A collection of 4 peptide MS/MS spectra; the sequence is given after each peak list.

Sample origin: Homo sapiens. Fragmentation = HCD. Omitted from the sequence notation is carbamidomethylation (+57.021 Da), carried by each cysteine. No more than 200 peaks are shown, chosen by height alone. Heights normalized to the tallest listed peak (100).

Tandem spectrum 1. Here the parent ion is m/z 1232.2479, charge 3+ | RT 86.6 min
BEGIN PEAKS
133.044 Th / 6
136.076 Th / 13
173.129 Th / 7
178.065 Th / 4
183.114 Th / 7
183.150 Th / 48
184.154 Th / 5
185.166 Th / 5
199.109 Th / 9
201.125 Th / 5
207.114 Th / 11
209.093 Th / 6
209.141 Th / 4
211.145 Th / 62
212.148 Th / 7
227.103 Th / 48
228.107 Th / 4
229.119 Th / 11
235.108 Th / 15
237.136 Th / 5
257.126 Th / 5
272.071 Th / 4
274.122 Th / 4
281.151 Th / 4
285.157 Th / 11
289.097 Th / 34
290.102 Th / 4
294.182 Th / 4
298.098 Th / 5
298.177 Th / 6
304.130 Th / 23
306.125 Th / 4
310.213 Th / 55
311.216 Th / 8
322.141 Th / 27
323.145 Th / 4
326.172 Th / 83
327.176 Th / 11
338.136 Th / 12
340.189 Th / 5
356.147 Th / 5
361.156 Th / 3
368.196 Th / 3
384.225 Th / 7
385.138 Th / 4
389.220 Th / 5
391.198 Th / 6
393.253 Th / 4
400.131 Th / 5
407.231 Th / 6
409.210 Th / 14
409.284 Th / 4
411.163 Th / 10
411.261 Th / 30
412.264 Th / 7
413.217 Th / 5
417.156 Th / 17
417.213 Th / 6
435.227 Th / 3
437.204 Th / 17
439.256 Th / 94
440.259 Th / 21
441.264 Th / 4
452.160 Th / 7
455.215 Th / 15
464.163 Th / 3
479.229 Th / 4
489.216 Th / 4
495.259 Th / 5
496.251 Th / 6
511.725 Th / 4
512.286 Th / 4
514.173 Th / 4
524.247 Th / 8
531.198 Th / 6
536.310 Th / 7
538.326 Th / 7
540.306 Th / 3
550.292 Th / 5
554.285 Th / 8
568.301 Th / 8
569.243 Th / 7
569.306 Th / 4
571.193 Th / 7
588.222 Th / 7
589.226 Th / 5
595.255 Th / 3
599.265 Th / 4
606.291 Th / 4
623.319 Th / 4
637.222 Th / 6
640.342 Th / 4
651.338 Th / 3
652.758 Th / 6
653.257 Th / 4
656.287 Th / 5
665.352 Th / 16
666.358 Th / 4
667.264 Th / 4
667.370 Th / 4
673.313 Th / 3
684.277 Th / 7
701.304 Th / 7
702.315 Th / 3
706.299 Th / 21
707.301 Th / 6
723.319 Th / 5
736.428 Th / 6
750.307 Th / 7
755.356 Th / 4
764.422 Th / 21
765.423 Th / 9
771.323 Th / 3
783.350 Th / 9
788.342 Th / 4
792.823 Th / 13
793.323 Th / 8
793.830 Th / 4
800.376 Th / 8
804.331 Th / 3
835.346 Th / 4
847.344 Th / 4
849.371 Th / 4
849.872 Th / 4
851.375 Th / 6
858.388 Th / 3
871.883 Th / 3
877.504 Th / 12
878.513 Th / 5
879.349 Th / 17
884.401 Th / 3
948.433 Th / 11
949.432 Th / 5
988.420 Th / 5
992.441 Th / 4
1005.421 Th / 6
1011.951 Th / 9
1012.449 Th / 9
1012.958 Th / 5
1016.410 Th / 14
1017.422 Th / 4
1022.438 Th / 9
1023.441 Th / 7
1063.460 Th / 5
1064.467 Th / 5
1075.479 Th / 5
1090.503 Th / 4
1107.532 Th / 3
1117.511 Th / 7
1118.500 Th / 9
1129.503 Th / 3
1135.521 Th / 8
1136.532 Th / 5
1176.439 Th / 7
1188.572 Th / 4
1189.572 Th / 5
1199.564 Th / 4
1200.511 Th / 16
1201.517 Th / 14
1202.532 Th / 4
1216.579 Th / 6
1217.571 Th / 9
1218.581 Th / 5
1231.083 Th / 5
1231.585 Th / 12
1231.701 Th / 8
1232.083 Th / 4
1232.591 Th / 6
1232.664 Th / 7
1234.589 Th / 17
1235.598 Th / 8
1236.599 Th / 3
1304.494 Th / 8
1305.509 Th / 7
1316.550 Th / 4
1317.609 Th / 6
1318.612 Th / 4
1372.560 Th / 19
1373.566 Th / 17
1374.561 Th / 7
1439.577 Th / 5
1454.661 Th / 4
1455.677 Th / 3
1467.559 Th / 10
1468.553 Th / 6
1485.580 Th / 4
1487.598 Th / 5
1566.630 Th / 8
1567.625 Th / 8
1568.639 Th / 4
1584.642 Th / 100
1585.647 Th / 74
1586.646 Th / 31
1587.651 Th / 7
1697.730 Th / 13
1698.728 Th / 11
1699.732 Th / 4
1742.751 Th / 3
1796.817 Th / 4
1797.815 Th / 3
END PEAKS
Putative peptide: YASICQQNGLVPIVEPEVIPDGDHDLEHCQYV
Reliability: very strong
Explained intensity: 58%
Source protein: Fructose-bisphosphate aldolase B (ALDOB, P05062)
Residues: 174-205
Interpreted peaks:
* 281.151 = y2
* 409.210 = y3
* 569.243 = y4
* 706.299 = y5
* 835.346 = y6
* 948.433 = y7
* 1063.460 = y8
* 1200.511 = y9
* 1372.560 = y11
* 1487.598 = y12
* 1584.642 = y13
* 792.823 = y13^2
* 1697.730 = y14
* 849.371 = y14^2
* 1796.817 = y15
* 1011.951 = y17^2
* 235.108 = b2
* 322.141 = b3
* 435.227 = b4
* 595.255 = b5
* 723.319 = b6
* 851.375 = b7
* 1022.438 = b9
* 1135.521 = b10
* 1234.589 = b11
* 391.198 = y3-H2O
* 1566.630 = y13-H2O
* 304.130 = b3-H2O
* 417.213 = b4-H2O
* 1005.421 = b9-NH3
* 1117.511 = b10-H2O
* 1118.500 = b10-NH3
* 1216.579 = b11-H2O
* 1217.571 = b11-NH3
* 207.114 = a2
* 407.231 = a4
* 1107.532 = a10
* 285.157 = NGL internal
* 310.213 = LVP internal
* 326.172 = VEP internal
* 338.136 = EPE-H2O internal
* 356.147 = EPE internal
* 361.156 = SIC internal
* 384.225 = NGLV internal
* 385.138 = PDGD internal
* 409.284 = VPIV internal
* 413.217 = QNGL internal
* 417.156 = CQQ internal
* 439.256 = PIVE internal
* 452.160 = CQY internal
* 455.215 = VEPE internal
* 489.216 = SICQ internal
* 531.198 = CQQN internal
* 536.310 = PIVEP internal
* 637.222 = PDGDHD internal
* 651.338 = PEVIPD internal
* 665.352 = PIVEPE internal
* 133.044 = Imm-C(cam)
* 136.076 = Imm-Y
* 311.216 = LVP internal+i
* 323.145 = b3+i
* 327.176 = VEP internal+i
* 440.259 = PIVE internal+i
* 441.264 = PIVE internal+2i
* 666.358 = PIVEPE internal+i
* 707.301 = y5+i
* 793.323 = y13^2+i
* 793.830 = y13^2+2i
* 849.872 = y14^2+i
* 949.432 = y7+i
* 1012.449 = y17^2+i
* 1012.958 = y17^2+2i
* 1023.441 = b9+i
* 1064.467 = y8+i
* 1136.532 = b10+i
* 1201.517 = y9+i
* 1218.581 = b11-NH3+i
* 1235.598 = b11+i
* 1236.599 = b11+2i
* 1373.566 = y11+i
* 1374.561 = y11+2i
* 1567.625 = y13-H2O+i
* 1568.639 = y13-H2O+2i
* 1585.647 = y13+i
* 1586.646 = y13+2i
* 1587.651 = y13+3i
* 1698.728 = y14+i
* 1699.732 = y14+2i
* 1797.815 = y15+i

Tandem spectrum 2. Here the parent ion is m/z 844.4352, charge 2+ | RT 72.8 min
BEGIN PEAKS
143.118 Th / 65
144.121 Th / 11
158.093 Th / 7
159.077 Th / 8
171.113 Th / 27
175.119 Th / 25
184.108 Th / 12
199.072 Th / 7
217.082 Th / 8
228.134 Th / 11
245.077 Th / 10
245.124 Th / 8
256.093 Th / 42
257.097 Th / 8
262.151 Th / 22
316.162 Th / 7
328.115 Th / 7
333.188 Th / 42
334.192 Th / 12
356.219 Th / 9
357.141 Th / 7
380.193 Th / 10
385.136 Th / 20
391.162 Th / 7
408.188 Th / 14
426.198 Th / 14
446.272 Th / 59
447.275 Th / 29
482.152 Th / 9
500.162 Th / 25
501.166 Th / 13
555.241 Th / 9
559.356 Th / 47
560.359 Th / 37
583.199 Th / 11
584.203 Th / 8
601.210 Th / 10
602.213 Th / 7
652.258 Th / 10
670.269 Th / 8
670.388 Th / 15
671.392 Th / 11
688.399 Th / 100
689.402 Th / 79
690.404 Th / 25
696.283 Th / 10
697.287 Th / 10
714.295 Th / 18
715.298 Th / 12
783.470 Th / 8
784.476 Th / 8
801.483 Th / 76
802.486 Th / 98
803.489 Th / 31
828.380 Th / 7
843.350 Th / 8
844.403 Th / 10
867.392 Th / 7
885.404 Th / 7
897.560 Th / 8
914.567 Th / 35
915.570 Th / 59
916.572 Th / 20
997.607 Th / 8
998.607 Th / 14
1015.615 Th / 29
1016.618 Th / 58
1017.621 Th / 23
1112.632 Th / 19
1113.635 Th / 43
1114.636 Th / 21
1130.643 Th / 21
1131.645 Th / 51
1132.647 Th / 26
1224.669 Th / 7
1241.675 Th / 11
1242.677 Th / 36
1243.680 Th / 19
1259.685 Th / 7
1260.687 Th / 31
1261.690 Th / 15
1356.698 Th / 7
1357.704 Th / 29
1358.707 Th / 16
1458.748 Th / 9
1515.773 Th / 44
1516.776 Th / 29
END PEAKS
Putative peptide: [+42.0106]-LGTDEDTLIEILASR
Reliability: strong
Explained intensity: 39%
Source protein: Annexin A1 (ANXA1, P04083)
Residues: 130-144
Interpreted peaks:
* 175.119 = y1
* 262.151 = y2
* 333.188 = y3
* 446.272 = y4
* 559.356 = y5
* 688.399 = y6
* 801.483 = y7
* 914.567 = y8
* 1015.615 = y9
* 1130.643 = y10
* 1259.685 = y11
* 158.093 = y1-NH3
* 245.124 = y2-NH3
* 316.162 = y3-NH3
* 670.388 = y6-H2O
* 783.470 = y7-H2O
* 997.607 = y9-H2O
* 1112.632 = y10-H2O
* 1241.675 = y11-H2O
* 1356.698 = y12-H2O
* 159.077 = GT internal
* 199.072 = TD-H2O internal
* 217.082 = TD internal
* 245.077 = DE internal
* 356.219 = LIE internal
* 334.192 = y3+i
* 447.275 = y4+i
* 671.392 = y6-H2O+i
* 689.402 = y6+i
* 690.404 = y6+2i
* 784.476 = y7-H2O+i

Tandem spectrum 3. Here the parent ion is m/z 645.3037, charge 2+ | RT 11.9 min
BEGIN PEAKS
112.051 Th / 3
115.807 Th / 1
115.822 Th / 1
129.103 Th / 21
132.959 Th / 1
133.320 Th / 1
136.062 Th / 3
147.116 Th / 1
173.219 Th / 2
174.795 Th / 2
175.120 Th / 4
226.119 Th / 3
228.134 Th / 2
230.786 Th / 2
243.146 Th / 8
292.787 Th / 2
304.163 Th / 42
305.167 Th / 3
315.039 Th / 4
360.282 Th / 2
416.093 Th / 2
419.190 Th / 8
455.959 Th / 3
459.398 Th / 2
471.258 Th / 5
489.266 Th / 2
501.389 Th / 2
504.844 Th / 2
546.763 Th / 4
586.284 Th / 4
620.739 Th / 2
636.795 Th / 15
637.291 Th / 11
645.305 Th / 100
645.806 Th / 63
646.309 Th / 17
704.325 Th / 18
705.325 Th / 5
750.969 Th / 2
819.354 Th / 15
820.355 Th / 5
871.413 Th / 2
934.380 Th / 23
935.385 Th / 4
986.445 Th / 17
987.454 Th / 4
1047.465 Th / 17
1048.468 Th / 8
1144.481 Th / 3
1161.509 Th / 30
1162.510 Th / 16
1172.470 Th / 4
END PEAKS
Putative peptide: KNLDDGIDDER
Reliability: very strong
Explained intensity: 86%
Interpreted peaks:
* 175.120 = y1
* 304.163 = y2
* 419.190 = y3
* 704.325 = y6
* 819.354 = y7
* 934.380 = y8
* 1047.465 = y9
* 1161.509 = y10
* 243.146 = b2
* 471.258 = b4
* 586.284 = b5
* 871.413 = b8
* 986.445 = b9
* 1144.481 = y10-NH3
* 226.119 = b2-NH3
* 636.795 = precursor-NH3^2
* 645.305 = precursor^2
* 228.134 = NL internal
* 305.167 = y2+i
* 637.291 = precursor-NH3^2+i
* 645.806 = precursor^2+i
* 646.309 = precursor^2+2i
* 705.325 = y6+i
* 820.355 = y7+i
* 935.385 = y8+i
* 987.454 = b9+i
* 1048.468 = y9+i
* 1162.510 = y10+i

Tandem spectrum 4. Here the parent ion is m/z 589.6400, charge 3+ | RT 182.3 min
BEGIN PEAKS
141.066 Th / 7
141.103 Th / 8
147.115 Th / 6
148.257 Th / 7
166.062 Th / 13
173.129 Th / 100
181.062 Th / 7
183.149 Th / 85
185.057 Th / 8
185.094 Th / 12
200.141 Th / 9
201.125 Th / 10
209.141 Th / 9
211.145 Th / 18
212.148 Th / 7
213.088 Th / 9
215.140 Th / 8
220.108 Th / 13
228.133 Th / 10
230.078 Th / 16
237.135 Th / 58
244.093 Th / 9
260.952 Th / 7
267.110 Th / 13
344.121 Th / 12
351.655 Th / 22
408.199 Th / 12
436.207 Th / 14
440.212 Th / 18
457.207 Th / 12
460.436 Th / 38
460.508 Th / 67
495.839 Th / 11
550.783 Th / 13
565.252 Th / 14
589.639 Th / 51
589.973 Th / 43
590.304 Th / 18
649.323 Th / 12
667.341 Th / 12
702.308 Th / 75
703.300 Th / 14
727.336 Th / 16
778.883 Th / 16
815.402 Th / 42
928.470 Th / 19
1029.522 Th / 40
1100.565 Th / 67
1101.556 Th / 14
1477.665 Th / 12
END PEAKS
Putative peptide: PLNDNIATLLHQ[+0.9840]SSDK
Reliability: strong
Explained intensity: 60%
Source protein: Myosin-9 (MYH9, P35579)
Residues: 591-606
Interpreted peaks:
* 147.115 = y1
* 436.207 = y4
* 565.252 = y5
* 702.308 = y6
* 351.655 = y6^2
* 815.402 = y7
* 408.199 = y7^2
* 928.470 = y8
* 1029.522 = y9
* 1100.565 = y10
* 550.783 = y10^2
* 778.883 = y14^2
* 211.145 = b2
* 440.212 = b4
* 667.341 = b6
* 649.323 = b6-H2O
* 183.149 = a2
* 589.639 = precursor^3
* 200.141 = LN-CO internal
* 215.140 = TL internal
* 228.133 = LN internal
* 230.078 = ND internal
* 267.110 = HQ[+0.9840] internal
* 344.121 = NDN internal
* 457.207 = LNDN internal
* 589.973 = precursor^3+i
* 590.304 = precursor^3+2i